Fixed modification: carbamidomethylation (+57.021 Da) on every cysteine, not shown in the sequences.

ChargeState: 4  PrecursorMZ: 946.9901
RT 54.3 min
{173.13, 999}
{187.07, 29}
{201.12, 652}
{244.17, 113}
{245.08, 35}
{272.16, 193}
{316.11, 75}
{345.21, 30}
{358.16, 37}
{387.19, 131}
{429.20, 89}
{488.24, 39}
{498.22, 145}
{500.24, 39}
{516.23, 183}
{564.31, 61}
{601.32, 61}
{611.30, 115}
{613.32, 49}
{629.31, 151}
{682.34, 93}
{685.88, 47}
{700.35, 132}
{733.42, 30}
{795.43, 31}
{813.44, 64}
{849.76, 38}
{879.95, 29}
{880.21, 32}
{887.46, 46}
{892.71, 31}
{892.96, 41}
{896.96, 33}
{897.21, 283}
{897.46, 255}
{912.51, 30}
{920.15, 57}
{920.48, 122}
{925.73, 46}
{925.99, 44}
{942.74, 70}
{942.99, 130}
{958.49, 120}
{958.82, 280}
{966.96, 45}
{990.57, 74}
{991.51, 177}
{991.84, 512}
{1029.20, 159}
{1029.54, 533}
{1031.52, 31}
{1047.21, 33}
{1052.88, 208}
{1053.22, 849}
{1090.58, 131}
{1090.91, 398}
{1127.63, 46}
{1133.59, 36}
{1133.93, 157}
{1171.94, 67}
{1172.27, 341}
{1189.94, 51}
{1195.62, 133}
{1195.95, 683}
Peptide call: SLADELALVDVLEDKLKGEMMDLQ[+0.9840]HGSLFLQTPK
Confidence in the match: 0.80
Close rivals: SLADELALVDVLEDKLKGEMMDLQHGSLFLQTPK at M+1 (0.10)
The extra dalton could be deamidation or an isotope peak.
Protein: L-lactate dehydrogenase B chain (LDHB, P07195) | Residues: 44-77 | Precursor neutral mass: 3783.931 Da
Peak annotations under the best match:
{173.13, 999} [a2]
{187.07, 29} [internal-AD]
{201.12, 652} [b2]
{244.17, 113} [y2]
{245.08, 35} [internal-DE]
{272.16, 193} [b3]
{316.11, 75} [internal-ADE]
{345.21, 30} [y3]
{358.16, 37} [internal-DEL]
{387.19, 131} [b4]
{429.20, 89} [internal-LADE]
{488.24, 39} [a5]
{498.22, 145} [b5-H2O]
{500.24, 39} [?]
{516.23, 183} [b5]
{564.31, 61} [y10++]
{601.32, 61} [a6]
{611.30, 115} [b6-H2O]
{613.32, 49} [?]
{629.31, 151} [b6]
{682.34, 93} [b7-H2O]
{685.88, 47} [?]
{700.35, 132} [b7]
{733.42, 30} [y6]
{795.43, 31} [b8-H2O]
{813.44, 64} [b8]
{849.76, 38} [?]
{879.95, 29} [?]
{880.21, 32} [?]
{887.46, 46} [?]
{892.71, 31} [?]
{892.96, 41} [?]
{896.96, 33} [y32++++]
{897.21, 283} [?]
{897.46, 255} [?]
{912.51, 30} [b9]
{920.15, 57} [y24+++]
{920.48, 122} [y24+++ isotope]
{925.73, 46} [?]
{925.99, 44} [?]
{942.74, 70} [precursor-NH3++++]
{942.99, 130} [precursor-NH3++++ isotope]
{958.49, 120} [y25+++]
{958.82, 280} [y25+++ isotope]
{966.96, 45} [y17++]
{990.57, 74} [y9]
{991.51, 177} [y26+++]
{991.84, 512} [y26+++ isotope]
{1029.20, 159} [y27+++]
{1029.54, 533} [y27+++ isotope]
{1031.52, 31} [?]
{1047.21, 33} [?]
{1052.88, 208} [y28+++]
{1053.22, 849} [?]
{1090.58, 131} [y29+++]
{1090.91, 398} [y29+++ isotope]
{1127.63, 46} [y10]
{1133.59, 36} [y30+++]
{1133.93, 157} [?]
{1171.94, 67} [y31+++]
{1172.27, 341} [?]
{1189.94, 51} [?]
{1195.62, 133} [y32+++]
{1195.95, 683} [?]

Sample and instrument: This one is from Homo sapiens. Sample details: clinical group: histologically normal; time: fetal; material: ovary; extract: basic reversed-phase peptide fractionation; method: basic reversed-phase fractionation, LTQ Orbitrap Velos; fraction: 13. Enzymatic digestion was performed using trypsin. Fragmentation | HCD.